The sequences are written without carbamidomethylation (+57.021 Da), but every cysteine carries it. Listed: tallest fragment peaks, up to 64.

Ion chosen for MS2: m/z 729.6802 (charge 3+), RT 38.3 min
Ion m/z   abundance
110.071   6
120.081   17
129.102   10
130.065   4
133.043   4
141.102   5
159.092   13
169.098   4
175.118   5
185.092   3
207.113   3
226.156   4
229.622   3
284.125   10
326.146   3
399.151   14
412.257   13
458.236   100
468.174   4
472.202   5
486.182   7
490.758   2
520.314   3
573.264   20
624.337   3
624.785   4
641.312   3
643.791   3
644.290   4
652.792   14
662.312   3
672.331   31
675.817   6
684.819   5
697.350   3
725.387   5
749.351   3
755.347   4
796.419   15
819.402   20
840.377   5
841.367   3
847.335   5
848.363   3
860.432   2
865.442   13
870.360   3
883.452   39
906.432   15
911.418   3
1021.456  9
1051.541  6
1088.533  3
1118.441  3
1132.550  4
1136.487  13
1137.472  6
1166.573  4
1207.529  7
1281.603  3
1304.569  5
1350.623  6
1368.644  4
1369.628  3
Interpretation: KPSVPDTASPADDSFVDPGER
Conf.: 0.99
Modifications: none
Molecular formula: C93H143N25O36
Mass error: +2.7 ppm
Matched intensity: 81%
Backbone bonds with an ion: 15 of 20
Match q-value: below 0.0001
From protein: SH2/SH3 adapter protein Nck1 (Nck1, Q99M51)
Precursor neutral mass: 2186.019 Da
Order taken from the database: K1-P2, S3-V4, P5-D6, P18-E20
Peak labels: y4 = 458.236 | b9 = 883.452 | y6 = 672.331 | y5 = 573.264 | y7 = 819.402 | immonium F = 120.081 | b8 = 796.419 | y8 = 906.432 | internal PADD = 399.151 | y12^2 = 652.792 | b4 = 412.257 | b9-H2O = 865.442 | y10 = 1136.487 | internal PAD = 284.125 | y9 = 1021.456 | internal PADDS = 486.182 | y11 = 1207.529 | b11 = 1051.541 | b14-H2O = 1350.623 | b14-H2O^2 = 675.817 | internal PDTAS = 472.202 | b14^2 = 684.819 | y12 = 1304.569 | y1 = 175.118 | b7 = 725.387 | internal PA-CO = 141.102 | b14 = 1368.644 | internal PA = 169.098 | b2 = 226.156 | b12 = 1166.573 | y12-H2O^2+i = 644.290 | y12-H2O^2 = 643.791 | y4^2 = 229.622 | internal PS = 185.092 | b6 = 624.337 | b15-H2O^2 = 749.351 | b13^2 = 641.312 | b13 = 1281.603 | b10^2 = 490.758

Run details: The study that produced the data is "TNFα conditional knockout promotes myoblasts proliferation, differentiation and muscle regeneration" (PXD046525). The biological material was derived from Mus musculus. Nuclear/cytoplasmic protein kit extraction, sonication, acetone precipitation, trypsin digestion, DTT/IAA; nanoLC (EASY-nLC 1200, 25 cm C18, 90 min gradient) on Orbitrap Exploris 480 with FAIMS (-45/-65 V), DDA top-25 HCD. Experimental condition: material: primary myoblasts; genotype: floxed control (Tnf flox); time: 2 days differentiation; extract: cytoplasmic protein fraction. For digestion, trypsin was used. The measurements used Orbitrap Exploris 480 as the mass spectrometer and HCD for fragmentation.